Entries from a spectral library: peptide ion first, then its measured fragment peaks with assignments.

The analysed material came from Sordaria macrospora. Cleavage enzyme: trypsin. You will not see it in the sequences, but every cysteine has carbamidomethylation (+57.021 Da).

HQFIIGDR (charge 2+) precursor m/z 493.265
[70.065,883]
[72.081,737]
[84.082,57]
[86.097,235] <Imm-L/I>
[110.072,496] <Imm-H>
[120.081,244] <Imm-F>
[127.087,163]
[129.102,533]
[147.113,57]
[155.082,147]
[155.093,86]
[157.097,338]
[175.119,111] <y1>
[197.157,67]
[203.151,37]
[205.098,62]
[211.145,77]
[219.150,147]
[247.145,67]
[249.098,105] <b2-NH3>
[252.134,41]
[256.165,210]
[266.126,97] <b2>
[266.161,82]
[284.173,188]
[342.694,258]
[391.219,690]
[460.251,46] <y4>
[473.283,39]
[511.298,155]
[530.303,124]
[582.335,292]
[587.327,394]
[603.289,58]
[684.380,999]
[720.403,223] <y6>
[729.401,97]
[730.408,430]
[829.476,147]
[848.456,113] <y7>
Reliability: near certain, 99%

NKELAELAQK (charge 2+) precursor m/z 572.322
[84.045,60] <Imm-E-H2O>
[84.081,260] <Imm-K-NH3>
[86.096,72] <Imm-L/I>
[101.071,81] <Imm-Q>
[129.102,847] <y1-H2O>
[130.086,83] <y1-NH3>
[147.113,208] <y1>
[184.109,154]
[198.124,141]
[209.092,471]
[225.134,73] <b2-H2O>
[226.119,430] <b2-NH3>
[240.135,103]
[243.145,304] <b2>
[257.161,132] <y2-H2O>
[258.144,166] <y2-NH3>
[268.130,91]
[275.172,171] <y2>
[314.172,113] <ELA internal>
[337.150,100]
[346.208,271] <y3>
[354.176,115] <b3-H2O>
[355.162,125] <b3-NH3>
[372.187,281] <b3>
[443.215,76] <ELAE internal>
[459.291,191] <y4>
[485.270,103] <b4>
[515.301,133] <y9++>
[520.293,273]
[556.307,65] <b5>
[563.809,99] <precursor-NH3++>
[588.336,145] <y5>
[627.335,70]
[659.370,481] <y6>
[685.345,89] <b6>
[755.407,103]
[772.457,759] <y7>
[798.431,73] <b7>
[883.481,141] <y8-H2O>
[901.500,999] <y8>
Reliability: near certain, 99%

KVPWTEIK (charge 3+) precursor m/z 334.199
[70.063,130] <Imm-P>
[72.081,49] <Imm-V>
[74.060,138] <y1++>
[84.045,48] <Imm-E-H2O>
[84.081,639] <Imm-K-NH3>
[86.097,156] <Imm-L/I>
[101.108,55] <a1>
[102.055,39] <Imm-E>
[129.102,736] <y1-H2O>
[130.065,999]
[130.086,125] <y1-NH3>
[147.112,262] <y1>
[159.091,269] <Imm-W>
[170.060,53]
[181.133,54]
[183.149,126]
[197.127,67]
[203.103,56]
[210.160,61] <b2-H2O>
[211.143,53] <b2-NH3>
[213.086,28]
[215.138,42]
[228.170,59] <b2>
[231.097,172]
[233.643,236]
[242.157,91]
[242.185,28] <y2-H2O>
[256.147,89]
[260.196,288] <y2>
[284.139,170]
[355.210,46]
[367.161,52]
[371.228,213] <y3-H2O>
[373.165,68]
[389.240,60] <y3>
[472.277,82] <y4-H2O>
[480.243,32]
[490.288,226] <y4>
[608.336,35]
[626.348,213]
Reliability: near certain, 99%